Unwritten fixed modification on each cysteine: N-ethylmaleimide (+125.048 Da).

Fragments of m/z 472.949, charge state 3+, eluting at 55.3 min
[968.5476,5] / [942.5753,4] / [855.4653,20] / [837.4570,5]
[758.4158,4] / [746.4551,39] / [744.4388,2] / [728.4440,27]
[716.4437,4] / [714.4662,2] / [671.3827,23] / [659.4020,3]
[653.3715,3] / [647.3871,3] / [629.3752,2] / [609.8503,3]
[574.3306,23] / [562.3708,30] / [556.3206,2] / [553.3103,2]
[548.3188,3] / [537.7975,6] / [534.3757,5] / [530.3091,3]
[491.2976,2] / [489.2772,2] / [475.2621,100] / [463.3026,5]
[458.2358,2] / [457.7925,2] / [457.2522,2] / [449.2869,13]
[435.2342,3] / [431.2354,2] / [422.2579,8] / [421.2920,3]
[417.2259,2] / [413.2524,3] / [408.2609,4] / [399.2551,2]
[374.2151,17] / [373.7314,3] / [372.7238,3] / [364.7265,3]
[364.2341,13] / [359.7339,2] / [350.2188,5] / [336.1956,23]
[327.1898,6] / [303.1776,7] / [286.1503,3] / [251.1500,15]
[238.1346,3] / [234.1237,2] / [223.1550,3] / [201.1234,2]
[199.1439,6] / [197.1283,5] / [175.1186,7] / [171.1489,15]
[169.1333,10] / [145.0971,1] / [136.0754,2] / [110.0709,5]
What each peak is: 175.1186 (y1 +R), 303.1776 (y2 +Q), 374.2151 (y3 +A), 475.2621 (y4 +T), 238.1346 (y4^2), 574.3306 (y5 +V), 671.3827 (y6 +P), 336.1956 (y6^2), 758.4158 (y7 +S), 855.4653 (y8 +P), 968.5476 (y9 +L), 553.3103 (y10^2 +H), 609.8503 (y11^2 +I), 199.1439 (b2 +VV), 449.2869 (b4 +IH), 562.3708 (b5 +L), 746.4551 (b7 +PS), 373.7314 (b7^2), 422.2579 (b8^2 +P), 942.5753 (b9 +V), 286.1503 (y2-NH3), 457.2522 (y4-H2O), 458.2358 (y4-NH3), 556.3206 (y5-H2O), 653.3715 (y6-H2O), 327.1898 (y6-H2O^2), 837.4570 (y8-H2O), 728.4440 (b7-H2O), 364.7265 (b7-H2O^2), 413.2524 (b8-H2O^2), 171.1489 (a2), 421.2920 (a4), 534.3757 (a5), 169.1333 (int. PV-CO), 197.1283 (int. PV), 201.1234 (int. VT), 223.1550 (int. IH-CO), 251.1500 (int. IH), 350.2188 (int. VIH), 364.2341 (int. IHL), 435.2342 (int. HLPS), 463.3026 (int. VIHL), 110.0709 (imm. H)
Putative peptide: VVIHLPSPVTAQR (prob. 0.99)
Calculated monoisotopic mass: 1415.8249 Da; Bonds covered: 11 of 12; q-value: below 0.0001; Cleavage: one end was not made by the enzyme; Residues whose order the peaks leave open: none

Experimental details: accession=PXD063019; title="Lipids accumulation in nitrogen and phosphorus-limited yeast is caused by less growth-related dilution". The study covers Yarrowia lipolytica and Rhodotorula toruloides. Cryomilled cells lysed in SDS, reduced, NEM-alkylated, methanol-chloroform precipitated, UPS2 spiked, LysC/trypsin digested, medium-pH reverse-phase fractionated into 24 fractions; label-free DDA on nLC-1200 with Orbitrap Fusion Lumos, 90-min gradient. Recorded for this sample: strain: IFO0880; material: cells; method: label-free data-dependent acquisition, Orbitrap Fusion Lumos. Peptides were generated by digestion with trypsin. Peptide fragmentation: HCD.